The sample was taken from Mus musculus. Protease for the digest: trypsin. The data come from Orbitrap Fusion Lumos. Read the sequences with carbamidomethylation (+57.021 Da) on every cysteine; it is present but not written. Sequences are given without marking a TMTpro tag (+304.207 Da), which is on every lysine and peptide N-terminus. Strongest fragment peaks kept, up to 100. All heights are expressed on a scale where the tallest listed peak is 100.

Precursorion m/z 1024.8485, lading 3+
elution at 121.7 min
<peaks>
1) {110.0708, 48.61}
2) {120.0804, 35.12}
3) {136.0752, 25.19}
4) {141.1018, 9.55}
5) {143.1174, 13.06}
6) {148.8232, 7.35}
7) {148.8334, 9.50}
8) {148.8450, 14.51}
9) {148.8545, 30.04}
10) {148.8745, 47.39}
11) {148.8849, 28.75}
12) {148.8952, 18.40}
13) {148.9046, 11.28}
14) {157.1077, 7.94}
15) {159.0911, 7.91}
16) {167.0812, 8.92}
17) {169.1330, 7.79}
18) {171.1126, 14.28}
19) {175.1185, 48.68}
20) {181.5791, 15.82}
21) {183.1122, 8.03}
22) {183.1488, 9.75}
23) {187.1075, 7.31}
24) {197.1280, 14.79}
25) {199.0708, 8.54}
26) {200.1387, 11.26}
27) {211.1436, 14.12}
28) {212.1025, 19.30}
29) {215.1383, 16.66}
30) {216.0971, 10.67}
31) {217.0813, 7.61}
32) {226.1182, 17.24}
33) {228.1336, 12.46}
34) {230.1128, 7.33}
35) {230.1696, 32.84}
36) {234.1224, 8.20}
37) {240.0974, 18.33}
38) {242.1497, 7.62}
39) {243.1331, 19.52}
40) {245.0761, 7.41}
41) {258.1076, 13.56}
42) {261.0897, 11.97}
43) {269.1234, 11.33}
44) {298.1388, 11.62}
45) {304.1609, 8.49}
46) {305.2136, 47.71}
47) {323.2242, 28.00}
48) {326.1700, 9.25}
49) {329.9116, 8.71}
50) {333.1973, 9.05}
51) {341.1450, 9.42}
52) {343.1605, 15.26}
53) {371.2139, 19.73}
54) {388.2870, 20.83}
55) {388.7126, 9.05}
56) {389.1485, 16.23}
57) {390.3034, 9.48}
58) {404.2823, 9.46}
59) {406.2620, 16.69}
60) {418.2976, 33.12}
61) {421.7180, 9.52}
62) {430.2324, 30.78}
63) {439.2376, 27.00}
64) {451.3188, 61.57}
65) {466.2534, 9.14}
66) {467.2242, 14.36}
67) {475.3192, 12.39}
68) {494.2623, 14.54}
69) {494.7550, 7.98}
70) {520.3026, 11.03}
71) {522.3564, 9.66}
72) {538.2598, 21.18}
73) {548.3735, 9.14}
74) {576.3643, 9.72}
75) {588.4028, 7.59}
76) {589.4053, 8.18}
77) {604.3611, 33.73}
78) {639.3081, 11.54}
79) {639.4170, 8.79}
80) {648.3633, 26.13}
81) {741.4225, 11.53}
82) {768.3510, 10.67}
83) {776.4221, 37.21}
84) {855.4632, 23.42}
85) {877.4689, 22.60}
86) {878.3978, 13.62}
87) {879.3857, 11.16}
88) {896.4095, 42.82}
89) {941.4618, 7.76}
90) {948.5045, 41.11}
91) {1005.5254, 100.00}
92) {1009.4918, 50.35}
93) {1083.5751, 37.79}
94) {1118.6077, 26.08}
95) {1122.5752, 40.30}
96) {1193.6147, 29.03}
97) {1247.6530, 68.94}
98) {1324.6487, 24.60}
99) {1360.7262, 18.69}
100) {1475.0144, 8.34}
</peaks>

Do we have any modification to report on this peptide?
Modifications to report: none.

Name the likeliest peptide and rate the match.
TNQQTAGLEIMEQMALLQETAYER - 99%

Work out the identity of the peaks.
175.1185 = y1 | 304.1609 = y2 | 467.2242 = y3 | 538.2598 = y4 | 639.3081 = y5 | 768.3510 = y6 | 896.4095 = y7 | 1009.4918 = y8 | 1122.5752 = y9 | 1193.6147 = y10 | 1324.6487 = y11 | 406.2620 = b1 | 520.3026 = b2 | 648.3633 = b3 | 776.4221 = b4 | 877.4689 = b5 | 948.5045 = b6 | 1005.5254 = b7 | 1118.6077 = b8 | 1247.6530 = b9 | 1360.7262 = b10 | 157.1077 = y1-H2O | 878.3978 = y7-H2O | 879.3857 = y7-NH3 | 212.1025 = internal TAG-H2O | 230.1128 = internal TAG | 242.1497 = internal AGL | 389.1485 = internal MEQ | 136.0752 = imm(Y) | 305.2136 = whole tag

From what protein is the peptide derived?
Conserved oligomeric Golgi complex subunit 6 (Cog6, Q8R3I3), residues 202 to 225.

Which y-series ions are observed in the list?
y1, y2, y3, y4, y5, y6, y7, y8, y9, y10 and y11.

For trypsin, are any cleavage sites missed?
No missed cleavages.